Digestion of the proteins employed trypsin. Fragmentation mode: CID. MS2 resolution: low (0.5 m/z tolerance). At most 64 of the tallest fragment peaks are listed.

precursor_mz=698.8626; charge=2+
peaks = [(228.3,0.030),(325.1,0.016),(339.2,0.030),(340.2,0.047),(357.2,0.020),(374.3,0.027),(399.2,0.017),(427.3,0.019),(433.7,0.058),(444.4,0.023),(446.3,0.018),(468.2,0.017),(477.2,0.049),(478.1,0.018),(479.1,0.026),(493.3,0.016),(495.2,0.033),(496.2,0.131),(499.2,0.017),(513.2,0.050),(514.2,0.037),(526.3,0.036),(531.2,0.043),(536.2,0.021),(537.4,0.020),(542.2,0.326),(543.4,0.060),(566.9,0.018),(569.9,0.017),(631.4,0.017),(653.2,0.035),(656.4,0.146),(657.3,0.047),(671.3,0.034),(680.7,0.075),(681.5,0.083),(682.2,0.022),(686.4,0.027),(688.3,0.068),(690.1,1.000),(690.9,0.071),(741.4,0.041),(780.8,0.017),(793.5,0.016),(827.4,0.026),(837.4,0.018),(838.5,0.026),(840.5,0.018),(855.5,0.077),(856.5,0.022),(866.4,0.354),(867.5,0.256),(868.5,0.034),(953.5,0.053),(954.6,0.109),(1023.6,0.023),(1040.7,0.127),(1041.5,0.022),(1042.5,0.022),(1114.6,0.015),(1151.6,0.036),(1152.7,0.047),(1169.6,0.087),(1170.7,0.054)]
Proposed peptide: NIESSPLNPAQAR
P(correct): 0.99
Other possibilities: none in contention
Theoretical neutral mass: 1395.7106 Da; Explained intensity: 64%; Observed mass: 1395.711 Da; Specificity: one end was not made by the enzyme
Fragment matches:
- b3-H2O+, 339.2
- b3-NH3+, 340.2
- y3+, 374.3
- y8++, 433.7
- y9++, 477.2
- b5-H2O+, 513.2
- b5+, 531.2
- y5+, 542.2
- y5+ iso1, 543.4
- y6+, 656.4
- y6+ iso1, 657.3
- parent-H2O++, 690.1
- b7+, 741.4
- a8+, 827.4
- b8-H2O+, 837.4
- b8-NH3+, 838.5
- b8+, 855.5
- b8+ iso1, 856.5
- y8+, 866.4
- y9+, 953.5
- y10+, 1040.7
- y10+ iso1, 1041.5
- y11+, 1169.6
- y11+ iso1, 1170.7